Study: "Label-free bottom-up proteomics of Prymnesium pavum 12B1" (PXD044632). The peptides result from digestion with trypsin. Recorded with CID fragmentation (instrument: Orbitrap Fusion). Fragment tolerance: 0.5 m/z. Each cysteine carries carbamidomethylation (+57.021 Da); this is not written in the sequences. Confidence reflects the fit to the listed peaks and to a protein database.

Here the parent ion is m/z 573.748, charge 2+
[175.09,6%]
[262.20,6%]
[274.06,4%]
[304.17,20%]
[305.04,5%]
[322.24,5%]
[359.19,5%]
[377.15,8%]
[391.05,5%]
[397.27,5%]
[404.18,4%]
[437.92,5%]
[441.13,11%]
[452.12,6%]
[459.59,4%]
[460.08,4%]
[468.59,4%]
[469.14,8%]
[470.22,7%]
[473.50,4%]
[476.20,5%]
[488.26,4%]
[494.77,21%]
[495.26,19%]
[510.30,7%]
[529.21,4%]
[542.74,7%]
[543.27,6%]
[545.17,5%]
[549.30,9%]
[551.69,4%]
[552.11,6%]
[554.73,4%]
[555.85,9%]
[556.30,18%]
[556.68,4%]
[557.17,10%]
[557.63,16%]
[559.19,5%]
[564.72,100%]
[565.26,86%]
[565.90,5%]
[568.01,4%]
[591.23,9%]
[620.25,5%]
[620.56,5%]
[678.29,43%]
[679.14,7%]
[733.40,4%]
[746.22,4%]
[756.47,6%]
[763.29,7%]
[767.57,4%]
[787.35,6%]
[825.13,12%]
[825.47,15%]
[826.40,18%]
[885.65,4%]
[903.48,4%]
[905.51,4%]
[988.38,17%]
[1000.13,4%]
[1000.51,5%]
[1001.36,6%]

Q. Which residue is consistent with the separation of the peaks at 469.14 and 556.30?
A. Spacing 87.16 -> serine (S), residue mass 87.03.

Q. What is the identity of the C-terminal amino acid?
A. It is lysine (K).

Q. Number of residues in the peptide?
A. Length: 10 residues.

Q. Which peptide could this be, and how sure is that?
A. GTYFSDVDDK 99%

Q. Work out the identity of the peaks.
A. 262.20 (y2), 304.17 (b3-H2O), 322.24 (b3), 359.19 (y3-H2O), 377.15 (y3), 441.13 (a4), 469.14 (b4), 476.20 (y4), 494.77 (y8++), 545.17 (y9++), 556.30 (b5), 564.72 (precursor-H2O++), 591.23 (y5), 678.29 (y6), 679.14 (y6 M+1), 825.47 (y7), 988.38 (y8)

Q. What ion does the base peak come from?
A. The peak at m/z 564.72 is precursor-H2O++: the whole peptide after loss of water.

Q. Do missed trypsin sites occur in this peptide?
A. No missed sites.